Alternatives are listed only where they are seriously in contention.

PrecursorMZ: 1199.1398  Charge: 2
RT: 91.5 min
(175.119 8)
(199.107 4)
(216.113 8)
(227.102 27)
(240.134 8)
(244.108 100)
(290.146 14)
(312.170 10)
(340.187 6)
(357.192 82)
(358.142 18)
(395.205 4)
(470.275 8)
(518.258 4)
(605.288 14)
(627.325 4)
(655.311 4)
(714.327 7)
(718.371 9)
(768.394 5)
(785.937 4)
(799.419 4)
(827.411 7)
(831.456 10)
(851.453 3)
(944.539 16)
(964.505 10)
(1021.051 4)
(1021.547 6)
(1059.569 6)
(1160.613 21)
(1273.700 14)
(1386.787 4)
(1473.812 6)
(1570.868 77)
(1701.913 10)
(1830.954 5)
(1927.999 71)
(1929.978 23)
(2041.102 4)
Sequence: GWILPEMPSLITDILLSLDDR 99%
Mods: none | Formula: C109H177N25O33S | Theoretical neutral mass: 2396.2661 Da | Precursor error: -0.5 ppm | Share of listed intensity explained: 91% | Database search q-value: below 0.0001 | Organism: Bos taurus | Neutral mass: 2396.265 Da | Order not shown by the fragments: G1-W2, L18-D19
Annotated peaks:
(175.119 8) "y1"
(199.107 4) "internal PE-28"
(216.113 8) "a2"
(227.102 27) "internal PE"
(240.134 8) "?"
(244.108 100) "b2"
(290.146 14) "y2"
(312.170 10) "?"
(340.187 6) "internal LPE"
(357.192 82) "b3"
(358.142 18) "internal PEM"
(395.205 4) "?"
(470.275 8) "b4"
(518.258 4) "y4"
(605.288 14) "y5"
(627.325 4) "?"
(655.311 4) "internal PEMPSL"
(714.327 7) "?"
(718.371 9) "y6"
(768.394 5) "?"
(785.937 4) "y14^2+"
(799.419 4) "a7"
(827.411 7) "b7"
(831.456 10) "y7"
(851.453 3) "y15^2+"
(944.539 16) "y8"
(964.505 10) "y17^2+"
(1021.051 4) "y18^2+"
(1021.547 6) "y18^2+ iso1"
(1059.569 6) "y9"
(1160.613 21) "y10"
(1273.700 14) "y11"
(1386.787 4) "y12"
(1473.812 6) "y13"
(1570.868 77) "y14"
(1701.913 10) "y15"
(1830.954 5) "y16"
(1927.999 71) "y17"
(1929.978 23) "?"
(2041.102 4) "y18"

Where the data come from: Sample source (organism): Bos taurus. The sample: strain: German Holstein; material: kidney cortex and medulla; medium: total mixed ration, 15% crude protein. The proteins had been digested by trypsin. The instrument was Q Exactive HF.